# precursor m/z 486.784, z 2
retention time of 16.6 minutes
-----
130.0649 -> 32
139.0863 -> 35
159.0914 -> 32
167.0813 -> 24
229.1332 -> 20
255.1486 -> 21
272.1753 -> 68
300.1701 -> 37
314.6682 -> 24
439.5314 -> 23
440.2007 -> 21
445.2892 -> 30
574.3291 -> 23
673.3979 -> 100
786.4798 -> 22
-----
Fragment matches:
Imm-W	159.09
a2	272.18
b2	300.17
y4	445.29
y5	574.33
y6	673.40
y7	786.48
Best candidate: WIVEAARK
Certainty: 0.99
Not ruled out: none
Modified residues: none
Monoisotopic mass: 971.5553 Da
Matched intensity: 61%
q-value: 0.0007
Protein match: Small ribosomal subunit protein uS7 (rpsG, P66607)
Protein positions: 103-110
Species: Escherichia coli
Observed mass: 971.553 Da
Residues the ladder does not order: A5-K8

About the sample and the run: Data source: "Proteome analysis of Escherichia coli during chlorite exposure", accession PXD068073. Origin (species): Escherichia coli. Cleavage enzyme: trypsin. Instrument | Orbitrap Astral.